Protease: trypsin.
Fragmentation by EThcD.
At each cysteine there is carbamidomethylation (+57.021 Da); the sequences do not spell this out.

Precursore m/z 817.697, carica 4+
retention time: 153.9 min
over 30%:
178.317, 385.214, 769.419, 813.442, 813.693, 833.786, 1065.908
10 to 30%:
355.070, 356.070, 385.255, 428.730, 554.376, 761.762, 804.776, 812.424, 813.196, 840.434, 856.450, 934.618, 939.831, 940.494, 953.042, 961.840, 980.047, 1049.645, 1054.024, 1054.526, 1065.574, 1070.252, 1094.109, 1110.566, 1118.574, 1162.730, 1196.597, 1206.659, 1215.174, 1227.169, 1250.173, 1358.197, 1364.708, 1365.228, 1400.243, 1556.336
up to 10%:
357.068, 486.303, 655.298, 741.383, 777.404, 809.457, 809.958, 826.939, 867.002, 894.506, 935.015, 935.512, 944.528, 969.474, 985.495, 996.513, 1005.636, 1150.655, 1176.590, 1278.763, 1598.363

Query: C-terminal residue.
Arginine, R.

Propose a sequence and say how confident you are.
* GLPLRLPLGDLDEQVVATAPNLESPDATPLR [secure]

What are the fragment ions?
[(385.214, "y7 2+"), (385.255, "y3"), (428.730, "y8 2+"), (486.303, "y4"), (554.376, "c5"), (741.383, "y14 2+"), (769.419, "y7"), (813.196, "p-H2O 4+"), (813.442, "p-NH3 4+"), (813.693, "p-NH3 4+ 13C"), (840.434, "z8"), (856.450, "y8"), (867.002, "c16 2+"), (934.618, "c9"), (944.528, "b18 2+"), (953.042, "c18 2+"), (969.474, "z9"), (980.047, "b19 2+"), (985.495, "y9"), (996.513, "z19 2+"), (1049.645, "c10"), (1054.024, "z20 2+"), (1054.526, "z20 2+ 13C"), (1065.574, "z30 3+"), (1065.908, "z30 3+ 13C"), (1094.109, "c21 2+"), (1110.566, "z21 2+"), (1118.574, "y21 2+"), (1150.655, "c22 2+"), (1162.730, "c11"), (1196.597, "z11"), (1206.659, "b23 2+"), (1215.174, "c23 2+"), (1250.173, "b24 2+"), (1358.197, "z26 2+"), (1400.243, "c27 2+")]

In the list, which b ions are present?
b18, b19, b23 and b24.

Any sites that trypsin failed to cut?
missed=1; after R5.